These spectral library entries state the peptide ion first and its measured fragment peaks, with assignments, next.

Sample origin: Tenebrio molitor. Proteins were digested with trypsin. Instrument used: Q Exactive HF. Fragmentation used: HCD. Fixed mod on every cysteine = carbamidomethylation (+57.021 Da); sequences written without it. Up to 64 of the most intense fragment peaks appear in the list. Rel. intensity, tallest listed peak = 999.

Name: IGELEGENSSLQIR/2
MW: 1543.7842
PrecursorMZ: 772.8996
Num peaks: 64
110.072 83
111.497 37
120.081 120
129.102 124
130.086 42
136.076 159
143.118 32 a2
147.112 65
169.097 49
171.113 265 b2
175.119 186 y1
185.092 36
187.071 180 int GE
187.107 44
197.129 53
214.118 53
215.102 70
215.139 111 int EL-CO
217.081 44
218.150 39
225.123 53 int EL-H2O
232.129 59
243.134 178 int EL
260.123 47
272.161 70 a3
288.202 75 y2
300.155 671 b3
330.170 70
348.154 50
384.178 57
385.204 37
385.255 48
405.209 38
411.182 45
413.241 86 b4
416.261 89 y3
429.195 138 int GELE
514.287 33
529.349 64 y4
580.196 43
616.375 153 y5
618.317 35
703.412 181 y6
711.446 40
731.403 36
768.349 60
817.454 353 y7
839.386 119
844.483 44
867.446 53
938.454 50
946.497 154 y8
985.500 39 y9-H2O
986.493 57 y9-NH3
1003.517 999 y9
1103.535 32
1114.554 87 y10-H2O
1115.544 84 y10-NH3
1132.560 574 y10
1134.554 57
1188.555 36
1245.647 159 y11
1285.606 238
1431.707 82 y13
P(correct): 99%

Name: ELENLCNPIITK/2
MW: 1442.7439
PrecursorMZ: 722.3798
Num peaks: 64
129.066 47
129.102 165 y1-H2O
130.086 90 y1-NH3
133.043 49 C(cam) immonium
147.113 227 y1
171.149 146
183.149 95 int PI-CO
197.128 452
199.071 68
199.144 55
200.139 100 int NL-CO
211.144 114 int PI
212.103 47 int NP
215.139 999 a2
225.123 377 b2-H2O
226.082 158 int EN-H2O
228.134 81 int NL
230.150 113 y2-H2O
243.134 301 b2
244.093 258 int EN
248.160 619 y2
275.081 131 int CN
294.145 53
297.191 43
324.229 82 int PII
325.187 132 int NPI
339.166 104 int LEN-H2O
354.166 167 b3-H2O
357.177 133 int LEN
361.244 337 y3
372.176 53 b3
388.163 61 int NLC
405.177 63
423.185 75
425.279 68
438.269 75 int NPII
440.214 57
441.197 72
451.179 47
457.222 88
468.207 182 b4-H2O
469.192 119 b4-NH3
470.268 43
485.218 197 int LCNP
554.285 69
558.336 129
570.303 46
571.383 588 y5
581.292 348 b5-H2O
598.305 98
685.425 332 y6
699.343 44
828.428 62 y7-NH3
845.454 780 y7
882.511 56
939.537 85
958.539 259 y8
968.517 57
1010.576 102
1055.549 60 y9-NH3
1072.581 294 y9
1184.602 61 y10-NH3
1196.655 47
1201.618 163 y10
P(correct): 99%